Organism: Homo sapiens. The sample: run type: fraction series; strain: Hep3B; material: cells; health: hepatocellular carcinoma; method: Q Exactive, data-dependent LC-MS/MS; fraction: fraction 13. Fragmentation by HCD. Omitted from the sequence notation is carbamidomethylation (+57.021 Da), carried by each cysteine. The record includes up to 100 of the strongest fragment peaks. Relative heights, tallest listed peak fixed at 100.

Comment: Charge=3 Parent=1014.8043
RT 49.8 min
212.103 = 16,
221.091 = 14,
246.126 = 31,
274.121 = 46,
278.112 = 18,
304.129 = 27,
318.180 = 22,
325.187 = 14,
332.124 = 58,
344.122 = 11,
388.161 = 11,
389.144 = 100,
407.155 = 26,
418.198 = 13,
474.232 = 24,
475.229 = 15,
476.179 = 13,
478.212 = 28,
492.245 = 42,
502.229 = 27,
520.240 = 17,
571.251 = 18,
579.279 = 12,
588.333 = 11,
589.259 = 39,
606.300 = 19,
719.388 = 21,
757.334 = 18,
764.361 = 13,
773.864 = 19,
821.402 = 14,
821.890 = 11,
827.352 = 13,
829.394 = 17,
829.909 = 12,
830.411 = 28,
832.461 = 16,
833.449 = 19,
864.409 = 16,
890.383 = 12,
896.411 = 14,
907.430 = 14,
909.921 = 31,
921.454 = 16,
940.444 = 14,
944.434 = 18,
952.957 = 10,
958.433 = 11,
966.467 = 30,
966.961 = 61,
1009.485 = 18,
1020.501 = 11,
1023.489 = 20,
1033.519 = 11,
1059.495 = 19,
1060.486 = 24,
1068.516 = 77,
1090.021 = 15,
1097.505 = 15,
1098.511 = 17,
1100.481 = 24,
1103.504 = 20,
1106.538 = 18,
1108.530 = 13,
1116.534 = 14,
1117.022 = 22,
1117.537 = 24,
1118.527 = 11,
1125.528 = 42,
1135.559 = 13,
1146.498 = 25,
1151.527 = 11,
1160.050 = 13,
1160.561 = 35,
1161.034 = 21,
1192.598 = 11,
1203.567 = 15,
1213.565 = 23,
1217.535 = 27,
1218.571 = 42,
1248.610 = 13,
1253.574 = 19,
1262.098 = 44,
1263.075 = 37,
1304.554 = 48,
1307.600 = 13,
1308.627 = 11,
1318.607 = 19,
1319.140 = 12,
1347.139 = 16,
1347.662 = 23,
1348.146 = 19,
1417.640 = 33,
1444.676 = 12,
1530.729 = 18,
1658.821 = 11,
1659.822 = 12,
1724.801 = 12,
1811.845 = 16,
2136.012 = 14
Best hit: EGYGLSWNPNLSGHLLSASDDHTICLW
Match probability: 99%
Precursor mass error: -2.2 ppm; Bond coverage: 17 of 26; Protein match: Histone-binding protein RBBP4 (RBBP4, Q09028); Protein positions: 179-205; Protein's organism: Homo sapiens; Neutral mass: 3041.391 Da
Fragment assignments: internal NP = 212.103; internal GY = 221.091; internal SW-CO = 246.126; internal SW = 274.121; internal GYG = 278.112; y2 = 318.180; internal PNL = 325.187; b3-H2O = 332.124; internal SWN = 388.161; b4-H2O = 389.144; b4 = 407.155; y3 = 478.212; a5 = 492.245; b5-H2O = 502.229; b5 = 520.240; b6-H2O = 589.259; internal PNLSGH = 606.300; y6 = 829.394; b18-NH3(2+) = 940.444; y7 = 944.434; y19-H2O(2+) = 1059.495; y19(2+) = 1068.516; b21-H2O(2+) = 1098.511; b10-H2O = 1100.481; y20-H2O(2+) = 1116.534; y20-NH3(2+) = 1117.022; y20(2+) = 1125.528; y9 = 1146.498; b11-H2O = 1213.565; y10 = 1217.535; y21(2+) = 1218.571; y22-NH3(2+) = 1253.574; y22(2+) = 1262.098; y11 = 1304.554; b12 = 1318.607; y24(2+) = 1347.139; y12 = 1417.640; y13 = 1530.729; y15 = 1724.801; y16 = 1811.845; y19 = 2136.012